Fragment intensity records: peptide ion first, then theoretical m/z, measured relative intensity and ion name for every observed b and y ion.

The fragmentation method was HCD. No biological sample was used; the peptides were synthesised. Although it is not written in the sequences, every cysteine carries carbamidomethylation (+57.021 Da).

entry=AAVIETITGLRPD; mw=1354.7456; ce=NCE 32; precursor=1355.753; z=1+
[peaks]
231.098;190 "y2"
242.150;400 "b3"
355.234;310 "b4"
387.199;150 "y3"
484.277;230 "b5"
557.304;260 "y5"
585.324;400 "b6"
658.352;210 "y6"
698.408;110 "b7"
771.436;120 "y7"
799.456;150 "b8"
872.484;999 "y8"
1001.526;100 "y9"
1125.663;939 "b11"
1222.715;310 "b12"

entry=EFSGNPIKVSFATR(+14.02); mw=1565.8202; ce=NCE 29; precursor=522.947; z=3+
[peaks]
189.135;70 "y1"
254.648;40 "y4(2+)"
277.118;40 "b2"
290.182;60 "y2"
298.164;10 "y5(2+)"
361.219;190 "y3"
411.745;200 "y7(2+)"
468.287;30 "y8(2+)"
508.288;280 "y4"
516.814;729 "y9(2+)"
573.835;110 "y10(2+)"
595.320;480 "y5"
602.346;240 "y11(2+)"
645.862;999 "y12(2+)"
694.388;350 "y6"
719.396;80 "y13(2+)"
822.483;200 "y7"
935.567;40 "y8"
1032.620;30 "y9"

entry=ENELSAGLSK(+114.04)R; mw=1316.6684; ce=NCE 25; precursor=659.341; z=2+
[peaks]
175.119;60 "y1"
244.093;110 "b2"
373.135;340 "b3"
416.735;30 "y7(2+)"
417.257;50 "y2"
473.277;30 "y8(2+)"
486.219;90 "b4"
504.289;240 "y3"
537.799;50 "y9(2+)"
573.251;50 "b5"
594.820;30 "y10(2+)"
617.373;100 "y4"
644.289;30 "b6"
674.394;599 "y5"
701.310;30 "b7"
745.432;460 "y6"
832.464;999 "y7"
945.548;300 "y8"
1074.590;120 "y9"
1143.564;10 "b10"

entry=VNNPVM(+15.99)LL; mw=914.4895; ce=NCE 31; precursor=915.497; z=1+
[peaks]
214.119;230 "b2"
328.162;549 "b3"
392.221;400 "y3"
425.214;270 "b4"
491.290;90 "y4"
524.283;250 "b5"
588.343;999 "y5"
671.318;300 "b6"
702.385;160 "y6"
784.402;210 "b7"

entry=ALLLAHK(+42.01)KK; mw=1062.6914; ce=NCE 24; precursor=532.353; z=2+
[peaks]
147.113;220 "y1"
185.128;390 "b2"
275.208;60 "y2"
298.213;519 "b3"
327.208;20 "y5(2+)"
383.750;240 "y6(2+)"
411.297;120 "b4"
440.292;999 "y7(2+)"
445.313;130 "y3"
459.300;60 "b8(2+)"
482.334;90 "b5"
496.834;150 "y8(2+)"
582.372;350 "y4"
619.393;80 "b6"
653.409;649 "y5"
766.493;559 "y6"
789.498;110 "b7"
879.577;350 "y7"
917.593;250 "b8"

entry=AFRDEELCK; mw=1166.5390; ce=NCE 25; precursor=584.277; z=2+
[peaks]
147.113;440 "y1"
307.143;659 "y2"
374.667;20 "b6(2+)"
375.214;70 "b3"
420.228;330 "y3"
431.209;100 "b7(2+)"
490.241;190 "b4"
511.224;100 "b8(2+)"
548.758;70 "y8(2+)"
549.270;150 "y4"
619.283;230 "b5"
678.313;180 "y5"
748.326;629 "b6"
793.340;90 "y6"
861.410;999 "b7"
1021.441;629 "b8"

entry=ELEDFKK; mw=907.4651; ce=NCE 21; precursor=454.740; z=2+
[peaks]
147.113;240 "y1"
243.134;270 "b2"
275.208;110 "y2"
333.676;130 "y5(2+)"
372.177;30 "b3"
390.219;200 "y6(2+)"
422.276;380 "y3"
487.203;30 "b4"
537.303;420 "y4"
634.272;30 "b5"
666.346;999 "y5"
762.367;120 "b6"
779.430;70 "y6"

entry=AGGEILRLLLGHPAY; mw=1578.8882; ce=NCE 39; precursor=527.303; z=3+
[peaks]
129.066;340 "b2"
182.081;80 "y1"
186.087;110 "b3"
253.118;180 "y2"
315.130;70 "b4"
349.203;30 "b7(2+)"
350.171;999 "y3"
487.230;30 "y4"
520.306;20 "y9(2+)"
544.251;50 "y5"
576.848;60 "y10(2+)"
633.390;70 "y11(2+)"
657.336;70 "y6"
664.396;60 "b13(2+)"
697.399;60 "b7"
697.911;10 "y12(2+)"
726.422;50 "y13(2+)"
754.933;100 "y14(2+)"
770.420;10 "y7"
810.483;40 "b8"
883.504;10 "y8"
923.567;20 "b9"
1093.673;40 "b11"

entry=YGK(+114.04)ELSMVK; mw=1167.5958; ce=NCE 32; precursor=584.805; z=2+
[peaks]
147.113;999 "y1"
221.092;180 "b2"
246.181;360 "y2"
377.222;160 "y3"
463.230;340 "b3"
464.254;509 "y4"
474.763;529 "y7(2+)"
503.273;280 "y8(2+)"
577.338;350 "y5"
705.357;190 "b5"
706.380;789 "y6"
792.389;220 "b6"
923.429;180 "b7"
948.518;480 "y7"
1005.540;669 "y8"
1022.498;140 "b8"

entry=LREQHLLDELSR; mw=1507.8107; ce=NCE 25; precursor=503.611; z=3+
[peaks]
175.119;10 "y1"
262.151;10 "y2"
332.680;290 "b5(2+)"
389.222;370 "b6(2+)"
399.235;30 "b3"
423.240;20 "y7(2+)"
445.764;140 "b7(2+)"
491.769;20 "y8(2+)"
503.277;160 "b8(2+)"
504.278;999 "y4"
527.294;50 "b4"
555.799;20 "y9(2+)"
567.799;40 "b9(2+)"
619.305;280 "y5"
664.353;240 "b5"
732.389;370 "y6"
777.437;20 "b6"
845.473;70 "y7"

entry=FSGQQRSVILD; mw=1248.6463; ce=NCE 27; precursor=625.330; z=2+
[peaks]
134.045;30 "y1"
235.108;110 "b2"
247.129;649 "y2"
360.213;90 "y3"
396.193;50 "b7(2+)"
420.188;20 "b4"
445.728;340 "b8(2+)"
502.270;280 "b9(2+)"
508.280;10 "y9(2+)"
558.812;80 "b10(2+)"
702.414;60 "y6"
704.347;40 "b6"
791.379;60 "b7"
830.473;70 "y7"
890.448;579 "b8"
958.532;20 "y8"
1003.532;999 "b9"
1015.553;160 "y9"
1102.585;60 "y10"
1116.616;30 "b10"

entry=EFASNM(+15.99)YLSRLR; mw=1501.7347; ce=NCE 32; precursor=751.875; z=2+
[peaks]
175.119;999 "y1"
277.118;612 "b2"
288.203;226 "y2"
348.155;172 "b3"
404.245;97 "y6(2+)"
435.187;54 "b4"
444.304;64 "y3"
477.763;75 "y7(2+)"
531.336;64 "y4"
578.301;107 "y9(2+)"
613.819;118 "y10(2+)"
644.420;172 "y5"
687.353;430 "y11(2+)"
807.484;150 "y6"
972.413;54 "b8"
1155.594;54 "y9"
1215.546;86 "b10"
1328.630;64 "b11"

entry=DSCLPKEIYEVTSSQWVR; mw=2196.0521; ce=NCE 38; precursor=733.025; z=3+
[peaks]
175.119;450 "y1"
203.066;40 "b2"
274.187;110 "y2"
363.097;230 "b3"
460.267;200 "y3"
476.181;70 "b4"
588.325;150 "y4"
675.357;400 "y5"
701.329;30 "b6"
762.389;709 "y6"
830.371;230 "b7"
863.437;999 "y7"
943.455;240 "b8"
962.505;300 "y8"
1091.548;140 "y9"
1106.519;100 "b9"
1235.561;80 "b10"
1254.611;50 "y10"
1496.738;20 "y12"

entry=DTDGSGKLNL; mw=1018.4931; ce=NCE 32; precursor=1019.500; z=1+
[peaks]
217.082;140 "b2"
246.145;50 "y2"
332.109;70 "b3"
389.130;120 "b4"
476.162;260 "b5"
487.324;200 "y4"
533.184;200 "b6"
544.345;140 "y5"
661.279;210 "b7"
688.399;130 "y7"
774.363;999 "b8"
888.406;340 "b9"
904.473;70 "y9"